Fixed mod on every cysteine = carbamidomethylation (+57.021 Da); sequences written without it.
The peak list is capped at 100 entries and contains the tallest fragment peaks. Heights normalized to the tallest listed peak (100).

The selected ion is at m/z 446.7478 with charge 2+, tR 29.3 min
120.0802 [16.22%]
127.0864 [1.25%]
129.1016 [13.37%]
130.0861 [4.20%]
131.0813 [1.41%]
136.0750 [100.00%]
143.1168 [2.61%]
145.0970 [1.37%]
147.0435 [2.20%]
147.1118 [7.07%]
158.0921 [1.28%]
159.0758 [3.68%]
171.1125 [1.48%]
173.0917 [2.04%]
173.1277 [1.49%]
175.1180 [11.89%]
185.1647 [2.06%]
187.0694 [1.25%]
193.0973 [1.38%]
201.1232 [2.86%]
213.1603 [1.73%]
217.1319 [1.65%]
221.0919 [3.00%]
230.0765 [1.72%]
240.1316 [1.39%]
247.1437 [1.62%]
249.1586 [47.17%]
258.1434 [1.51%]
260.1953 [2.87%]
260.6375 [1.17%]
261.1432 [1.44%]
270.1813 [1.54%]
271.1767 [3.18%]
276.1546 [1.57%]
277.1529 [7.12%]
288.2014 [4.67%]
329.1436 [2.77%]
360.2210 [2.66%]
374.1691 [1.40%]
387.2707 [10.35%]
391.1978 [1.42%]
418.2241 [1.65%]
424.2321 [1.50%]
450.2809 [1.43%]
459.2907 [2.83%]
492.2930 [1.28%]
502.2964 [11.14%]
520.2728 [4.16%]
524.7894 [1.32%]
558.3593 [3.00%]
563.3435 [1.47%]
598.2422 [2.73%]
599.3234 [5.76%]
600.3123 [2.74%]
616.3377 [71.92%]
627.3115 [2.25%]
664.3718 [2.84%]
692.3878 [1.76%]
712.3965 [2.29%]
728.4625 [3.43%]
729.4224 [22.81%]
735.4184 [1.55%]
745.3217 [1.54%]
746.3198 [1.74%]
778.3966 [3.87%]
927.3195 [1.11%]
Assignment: YLNDVIR
Reliability: 99%
Could also be: nothing close
Elemental formula: C40H65N11O12 | Calculated mass: 891.4814 Da | Share of listed intensity explained: 69% | Backbone bonds with an ion: 6 of 6 | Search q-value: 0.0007 | Protein match: Chromo domain-containing protein (cec-6, Q22430) | Position in protein: 667-673 | Residues the ladder does not order: none
What each peak is: immonium Y 136.0750 | y(5) 616.3377 | a(2) 249.1586 | y(6) 729.4224 | y(1) 175.1180 | y(4) 502.2964 | y(3) 387.2707 | b(2) 277.1529 | y(2) 288.2014 | y(2)-NH3 271.1767 | internal-NDV 329.1436 | y(6)-NH3 712.3965 | internal-VI-CO 185.1647 | internal-VI 213.1603 | internal-ND 230.0765 | b(3) 391.1978 | b(3)-NH3 374.1691 | y(1)-NH3 158.0921

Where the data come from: organism=Caenorhabditis elegans. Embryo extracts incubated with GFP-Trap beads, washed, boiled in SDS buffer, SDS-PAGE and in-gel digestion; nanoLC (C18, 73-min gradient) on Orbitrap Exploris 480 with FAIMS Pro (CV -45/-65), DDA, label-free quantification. Sample conditions: material: embryos; treatment: heat stress (26 °C); extract: GFP-Trap immunoprecipitation. Digestion protease: trypsin. These are HCD spectra acquired on Orbitrap Exploris 480.